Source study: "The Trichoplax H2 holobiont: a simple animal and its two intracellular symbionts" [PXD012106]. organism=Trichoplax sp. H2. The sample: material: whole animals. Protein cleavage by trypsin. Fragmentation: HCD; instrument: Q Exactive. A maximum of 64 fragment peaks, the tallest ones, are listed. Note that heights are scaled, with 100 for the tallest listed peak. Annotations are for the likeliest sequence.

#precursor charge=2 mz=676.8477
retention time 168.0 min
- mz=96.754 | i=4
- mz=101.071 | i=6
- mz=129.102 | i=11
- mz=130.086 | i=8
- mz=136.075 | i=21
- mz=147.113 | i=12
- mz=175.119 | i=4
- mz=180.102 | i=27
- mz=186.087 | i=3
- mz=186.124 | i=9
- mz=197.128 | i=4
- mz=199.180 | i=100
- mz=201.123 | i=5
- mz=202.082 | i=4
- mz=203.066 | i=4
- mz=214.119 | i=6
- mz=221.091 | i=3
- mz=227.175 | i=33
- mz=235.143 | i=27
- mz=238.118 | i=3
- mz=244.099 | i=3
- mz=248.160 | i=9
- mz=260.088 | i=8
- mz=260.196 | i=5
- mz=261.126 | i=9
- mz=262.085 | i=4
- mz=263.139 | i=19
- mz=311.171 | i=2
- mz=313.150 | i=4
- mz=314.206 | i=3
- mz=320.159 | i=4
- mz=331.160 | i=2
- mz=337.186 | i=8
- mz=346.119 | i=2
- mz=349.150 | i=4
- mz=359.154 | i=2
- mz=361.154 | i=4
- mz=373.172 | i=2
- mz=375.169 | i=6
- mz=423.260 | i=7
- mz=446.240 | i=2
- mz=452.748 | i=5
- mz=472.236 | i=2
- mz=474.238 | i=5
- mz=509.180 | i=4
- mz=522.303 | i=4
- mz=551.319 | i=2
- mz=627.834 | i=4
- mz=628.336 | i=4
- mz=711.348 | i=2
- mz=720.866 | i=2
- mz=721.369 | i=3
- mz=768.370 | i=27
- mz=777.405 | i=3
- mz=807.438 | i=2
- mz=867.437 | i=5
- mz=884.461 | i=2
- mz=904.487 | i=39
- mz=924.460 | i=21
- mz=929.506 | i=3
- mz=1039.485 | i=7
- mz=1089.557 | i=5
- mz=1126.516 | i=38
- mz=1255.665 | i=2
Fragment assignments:
147.113,y1 +K
260.196,y2 +L
423.260,y3 +Y
551.319,y4 +Q
711.348,y5 +C(cam)
768.370,y6 +G
867.437,y7 +V
924.460,y8 +G
1039.485,y9 +D
1126.516,y10 +S
227.175,b2 +LL
314.206,b3 +S
129.102,y1-H2O
130.086,y1-NH3
199.180,a2
201.123,int(LS)
203.066,int(SD)
214.119,int(GVG)
260.088,int(SDG)
346.119,int(GC(cam)Q)
359.154,int(SDGV)
373.172,int(LSDG)
509.180,int(GC(cam)QY)
101.071,immonium Q
136.075,immonium Y
Putative IDs:
#1 LLSDGVGC(cam)QYLK (prob. 99%)
Modifications: carbamidomethylation on C8
Formula: C59H97N15O19S
Precursor error: +0.2 ppm
Backbone bonds with an ion: 10 of 11
Neutral mass: 1351.681 Da
Residues the ladder does not order: none
Looks chimeric with: VYGQPGVEFTVR [z=2] - y1 175.119, b2 263.139, b3 320.159, y4 522.303, y7 807.438, y8 904.487